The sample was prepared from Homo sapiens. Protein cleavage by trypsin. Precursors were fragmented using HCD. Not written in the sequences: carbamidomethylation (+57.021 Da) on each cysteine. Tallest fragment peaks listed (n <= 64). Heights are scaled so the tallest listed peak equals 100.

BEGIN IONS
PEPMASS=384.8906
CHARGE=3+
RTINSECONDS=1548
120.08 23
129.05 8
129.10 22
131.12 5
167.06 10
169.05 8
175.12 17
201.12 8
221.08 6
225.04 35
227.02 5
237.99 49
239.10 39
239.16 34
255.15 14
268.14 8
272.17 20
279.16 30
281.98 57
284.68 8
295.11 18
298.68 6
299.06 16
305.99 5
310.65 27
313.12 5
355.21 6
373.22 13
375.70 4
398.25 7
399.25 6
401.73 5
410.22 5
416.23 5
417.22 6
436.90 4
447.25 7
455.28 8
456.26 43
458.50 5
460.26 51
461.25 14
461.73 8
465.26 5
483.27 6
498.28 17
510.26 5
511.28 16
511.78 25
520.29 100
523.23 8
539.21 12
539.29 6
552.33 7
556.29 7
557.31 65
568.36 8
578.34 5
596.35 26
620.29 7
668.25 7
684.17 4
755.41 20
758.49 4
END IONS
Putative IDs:
  LQRPTPSTPR (prob. 0.99)
Mods: none | Elemental formula: C49H85N17O15 | Error: +7.7 ppm | Explained intensity: 47% | Cleavages seen: 8 of 9 | Protein: Zinc finger protein 335 (ZNF335, Q9H4Z2) | Protein's organism: Homo sapiens | Observed mass: 1151.650 Da
Fragment annotation:
175.12 y1
255.15 y2-NH3
272.17 y2
279.16 y5^2
298.68 b5^2
355.21 y3-H2O
373.22 y3
398.25 b3
447.25 y8-H2O^2
456.26 y8^2
460.26 y4
483.27 internal QRPT
511.28 y9-H2O^2
511.78 y9-NH3^2
520.29 y9^2
539.29 y5-H2O
557.31 y5
568.36 a5
578.34 b5-H2O
596.35 b5
755.41 y7